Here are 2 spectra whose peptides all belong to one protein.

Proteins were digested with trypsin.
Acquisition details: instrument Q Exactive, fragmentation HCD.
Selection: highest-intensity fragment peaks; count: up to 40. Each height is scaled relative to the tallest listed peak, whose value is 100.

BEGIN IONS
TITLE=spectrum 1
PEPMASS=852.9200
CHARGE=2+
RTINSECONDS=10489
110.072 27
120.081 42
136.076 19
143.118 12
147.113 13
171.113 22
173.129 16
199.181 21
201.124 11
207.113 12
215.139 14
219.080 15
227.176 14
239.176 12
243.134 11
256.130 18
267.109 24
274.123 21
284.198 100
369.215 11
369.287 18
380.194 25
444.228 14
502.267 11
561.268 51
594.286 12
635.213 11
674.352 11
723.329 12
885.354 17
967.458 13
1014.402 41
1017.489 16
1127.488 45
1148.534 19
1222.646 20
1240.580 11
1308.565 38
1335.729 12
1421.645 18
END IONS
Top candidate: LGIIC[+57.0215]MEDVIHEIY
Estimated probability: 99%
Peaks accounted for: 110.072 -> H immonium, 136.076 -> Y immonium, 143.118 -> a2, 171.113 -> b2, 284.198 -> b3, 380.194 -> internal-IHE, 444.228 -> internal-GIIC[+57.0215], 561.268 -> y4, 674.352 -> y5, 1017.489 -> y8, 1148.534 -> y9, 1308.565 -> y10, 1421.645 -> y11

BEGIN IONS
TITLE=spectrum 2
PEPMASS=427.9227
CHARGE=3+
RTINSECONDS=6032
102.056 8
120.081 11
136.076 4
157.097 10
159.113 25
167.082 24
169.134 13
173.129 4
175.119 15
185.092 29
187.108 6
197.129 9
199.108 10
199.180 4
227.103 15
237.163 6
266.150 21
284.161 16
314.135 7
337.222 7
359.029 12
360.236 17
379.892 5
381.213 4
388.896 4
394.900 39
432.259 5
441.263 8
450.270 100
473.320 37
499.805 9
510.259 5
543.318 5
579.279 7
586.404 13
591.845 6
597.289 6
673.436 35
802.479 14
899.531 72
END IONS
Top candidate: VPSVPESLLK[+57.0215]R
Estimated probability: 90%
Peaks accounted for: 102.056 -> E immonium, 157.097 -> internal-PS-CO, 159.113 -> internal-SV-CO, 167.082 -> internal-PS-H2O, 169.134 -> a2, 175.119 -> y1, 185.092 -> internal-PS, 187.108 -> internal-SV, 197.129 -> b2, 199.108 -> internal-PE-CO, 227.103 -> internal-PE, 237.163 -> y3(2+), 266.150 -> b3-H2O, 284.161 -> b3, 314.135 -> internal-PES, 337.222 -> y5(2+), 360.236 -> y2, 381.213 -> internal-PSVP, 394.900 -> y10(3+), 441.263 -> y7-H2O(2+), 450.270 -> y7(2+), 473.320 -> y3, 499.805 -> y8(2+), 510.259 -> internal-PSVPE, 543.318 -> y9(2+), 586.404 -> y4, 591.845 -> y10(2+), 597.289 -> internal-PSVPES, 673.436 -> y5, 802.479 -> y6, 899.531 -> y7

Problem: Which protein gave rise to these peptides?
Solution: Large ribosomal subunit protein uL30 (RPL7, Q5ZJ56, Gallus gallus).

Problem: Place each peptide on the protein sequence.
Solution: VPSVPESLLKR (9-19), LGIICMEDVIHEIY (180-193).

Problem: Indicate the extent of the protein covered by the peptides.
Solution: Covered: 25 of 246 residues = 10%.